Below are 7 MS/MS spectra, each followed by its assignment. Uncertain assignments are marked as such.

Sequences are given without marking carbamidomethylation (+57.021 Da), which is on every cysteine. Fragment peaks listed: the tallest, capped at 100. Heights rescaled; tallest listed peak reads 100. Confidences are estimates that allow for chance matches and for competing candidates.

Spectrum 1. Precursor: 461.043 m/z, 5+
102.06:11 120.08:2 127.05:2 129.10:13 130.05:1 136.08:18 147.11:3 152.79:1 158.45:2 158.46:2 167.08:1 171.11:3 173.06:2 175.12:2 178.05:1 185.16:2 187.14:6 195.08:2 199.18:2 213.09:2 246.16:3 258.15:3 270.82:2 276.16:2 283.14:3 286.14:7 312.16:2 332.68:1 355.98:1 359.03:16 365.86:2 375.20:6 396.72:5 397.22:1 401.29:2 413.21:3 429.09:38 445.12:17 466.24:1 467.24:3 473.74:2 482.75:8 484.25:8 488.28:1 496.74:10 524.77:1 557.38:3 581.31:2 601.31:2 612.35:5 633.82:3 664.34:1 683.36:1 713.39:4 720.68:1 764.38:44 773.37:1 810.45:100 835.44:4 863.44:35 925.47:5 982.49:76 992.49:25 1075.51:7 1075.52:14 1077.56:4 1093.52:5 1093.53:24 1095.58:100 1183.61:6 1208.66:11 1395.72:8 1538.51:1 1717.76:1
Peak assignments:
* 147.11 = y(1) +K
* 276.16 = y(2) +E
* 413.21 = y(3) +H
* 484.25 = y(4) +A
* 612.35 = y(5) +K
* 713.39 = y(6) +T
* 810.45 = y(7) +P
* 270.82 = y(7)+++
* 925.47 = y(8) +D
* 982.49 = y(9) +G
* 1095.58 = y(10) +L
* 365.86 = y(10)+++
* 1208.66 = y(11) +L
* 467.24 = b(3) +YFR
* 764.38 = b(6) +PAE
* 863.44 = b(7) +V
* 992.49 = b(8) +E
* 496.74 = b(8)++
* 1093.53 = b(9) +T
* 129.10 = y(1)-H2O
* 258.15 = y(2)-H2O
* 466.24 = y(4)-H2O
* 396.72 = y(7)-H2O++
* 397.22 = y(7)-NH3++
* 482.75 = y(9)-H2O++
* 1077.56 = y(10)-H2O
* 1075.52 = b(9)-H2O
* 283.14 = a(2)
* 835.44 = a(7)
* 171.11 = internal-LG
* 173.06 = internal-GD
* 213.09 = internal-DP
* 286.14 = internal-LGD
* 664.34 = internal-PTKAHE
* 102.06 = E immonium
* 120.08 = F immonium
* 136.08 = Y immonium
Peptide candidates:
1) YFRPAEVETLLGDPTKAHEK: 0.99

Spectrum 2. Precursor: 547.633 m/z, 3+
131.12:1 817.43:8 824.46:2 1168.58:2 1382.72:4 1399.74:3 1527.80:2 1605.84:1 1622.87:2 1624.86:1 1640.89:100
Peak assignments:
* 817.43 = y(7)
* 1399.74 = y(12)
* 1527.80 = y(13) +Q
* 824.46 = b(7)
* 1168.58 = y(10)-NH3
* 1382.72 = y(12)-NH3
* 1640.89 = precursor
Peptide candidates:
1) LQTLPRDSSPSRQR: 0.60

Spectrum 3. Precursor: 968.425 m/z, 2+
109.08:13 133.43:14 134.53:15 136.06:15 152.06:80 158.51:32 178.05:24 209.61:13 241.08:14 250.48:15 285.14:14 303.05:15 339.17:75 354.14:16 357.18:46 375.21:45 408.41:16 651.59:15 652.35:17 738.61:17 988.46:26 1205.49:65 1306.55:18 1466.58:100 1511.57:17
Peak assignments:
* 375.21 = y(3) +PMK
* 988.46 = y(10)
* 1306.55 = y(13) +TGC
* 1466.58 = y(14) +C
* 357.18 = b(3) +ELN
* 339.17 = b(3)-H2O
Peptide candidates:
1) ELNICTGCGPGAMEAPMK: 0.90

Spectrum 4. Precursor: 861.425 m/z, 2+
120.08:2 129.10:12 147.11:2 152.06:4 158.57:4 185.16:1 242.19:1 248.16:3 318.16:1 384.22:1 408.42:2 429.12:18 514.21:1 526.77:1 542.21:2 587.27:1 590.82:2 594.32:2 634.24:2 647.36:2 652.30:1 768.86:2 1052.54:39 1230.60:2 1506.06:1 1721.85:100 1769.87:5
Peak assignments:
* 147.11 = y(1) +K
* 248.16 = y(2) +T
* 594.32 = y(5) +QAF
* 1052.54 = y(9)
* 526.77 = y(9)++
* 590.82 = y(10)++ +K
* 647.36 = y(11)++ +L
* 429.12 = b(4)
* 542.21 = b(5) +L
* 129.10 = y(1)-H2O
* 652.30 = b(6)-H2O
* 514.21 = a(5)
* 1721.85 = precursor
* 120.08 = F immonium
Peptide candidates:
1) (-17.03)-QSDDLKPVFDQAFTK: 0.90

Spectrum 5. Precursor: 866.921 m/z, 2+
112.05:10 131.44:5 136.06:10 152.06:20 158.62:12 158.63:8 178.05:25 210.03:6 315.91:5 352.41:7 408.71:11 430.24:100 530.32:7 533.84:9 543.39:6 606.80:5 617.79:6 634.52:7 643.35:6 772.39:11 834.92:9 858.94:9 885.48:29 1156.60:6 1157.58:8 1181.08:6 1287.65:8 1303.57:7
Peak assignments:
* 430.24 = y(4)
* 643.35 = y(6) +NV
* 772.39 = y(7) +E
* 885.48 = y(8) +L
* 1156.60 = y(11) +DGV
* 1287.65 = y(12) +M
* 834.92 = precursor-CH4SO++
Peptide candidates:
1) AGLGM(+15.99)MDGVLENVPSAR: 0.60
2) AGLGMM(+15.99)DGVLENVPSAR: 0.30

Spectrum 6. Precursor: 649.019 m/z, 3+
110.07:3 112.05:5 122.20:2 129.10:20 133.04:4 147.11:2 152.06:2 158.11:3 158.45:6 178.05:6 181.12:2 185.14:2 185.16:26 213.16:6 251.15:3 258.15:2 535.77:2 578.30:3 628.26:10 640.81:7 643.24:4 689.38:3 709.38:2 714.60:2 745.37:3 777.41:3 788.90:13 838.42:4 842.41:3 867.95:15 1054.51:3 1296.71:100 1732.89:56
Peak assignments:
* 147.11 = y(1) +K
* 788.90 = y(14)++
* 838.42 = y(15)++ +V
* 1732.89 = y(16) +G
* 578.30 = y(16)+++
* 213.16 = b(2) +VI
* 129.10 = y(1)-H2O
* 258.15 = y(2)-H2O
* 185.16 = a(2)
* 133.04 = C(cam) immonium
Peptide candidates:
1) VIGVSGCKDAQLKAEIEK: 0.60

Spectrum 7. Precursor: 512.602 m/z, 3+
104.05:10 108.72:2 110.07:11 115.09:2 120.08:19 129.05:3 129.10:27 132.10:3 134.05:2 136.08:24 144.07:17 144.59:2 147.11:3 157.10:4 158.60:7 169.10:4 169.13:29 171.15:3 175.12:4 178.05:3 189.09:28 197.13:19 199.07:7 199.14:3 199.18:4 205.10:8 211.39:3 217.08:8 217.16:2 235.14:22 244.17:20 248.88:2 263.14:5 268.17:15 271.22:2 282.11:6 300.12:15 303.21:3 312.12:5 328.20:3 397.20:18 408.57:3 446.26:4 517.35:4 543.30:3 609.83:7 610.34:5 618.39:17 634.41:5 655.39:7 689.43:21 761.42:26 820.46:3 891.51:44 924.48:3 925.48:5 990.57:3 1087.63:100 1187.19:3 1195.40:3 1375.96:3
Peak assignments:
* 147.11 = y(1) +K
* 446.26 = y(4) +DLA
* 761.42 = y(7) +SDI
* 129.10 = y(1)-H2O
Peptide candidates:
1) KTQTTSQSDIDLAK: 0.60

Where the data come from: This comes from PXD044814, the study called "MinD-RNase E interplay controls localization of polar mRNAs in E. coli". The sample comes from Escherichia coli. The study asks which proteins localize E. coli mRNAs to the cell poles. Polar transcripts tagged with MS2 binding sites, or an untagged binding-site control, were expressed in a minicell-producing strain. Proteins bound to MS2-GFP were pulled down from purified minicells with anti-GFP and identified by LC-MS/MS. Digested with trypsin. Spectra from Q Exactive Plus. Charge deconvolution was applied to those fragments whose charge was readable.